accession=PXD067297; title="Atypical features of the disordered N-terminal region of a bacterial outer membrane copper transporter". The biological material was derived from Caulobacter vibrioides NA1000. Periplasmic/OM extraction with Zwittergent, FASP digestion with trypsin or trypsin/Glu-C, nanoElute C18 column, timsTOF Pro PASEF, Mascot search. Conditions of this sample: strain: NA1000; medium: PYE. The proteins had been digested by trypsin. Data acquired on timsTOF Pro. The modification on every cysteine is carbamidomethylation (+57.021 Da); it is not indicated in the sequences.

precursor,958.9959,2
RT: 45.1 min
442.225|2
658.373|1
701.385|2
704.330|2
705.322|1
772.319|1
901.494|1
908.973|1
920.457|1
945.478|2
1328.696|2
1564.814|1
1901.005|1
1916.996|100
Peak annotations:
m/z 701.39: y7
m/z 901.49: y9
m/z 1328.70: y14
m/z 442.23: b5
m/z 704.33: b7
m/z 945.48: b10
m/z 1917.00: prec
Best match: TPVGSFN(+0.98)GALASLPASELGK
Probability: 90%
Mods: deamidation on N7
Elemental formula: C85H137N21O29
Monoisotopic mass: 1915.9891 Da
Mass error: -6.2 ppm
Cleavages seen: 6 of 19
From protein: Acetyl-CoA acetyltransferase (CCNA_00544, A0A0H3C5Q0)
Species: Caulobacter vibrioides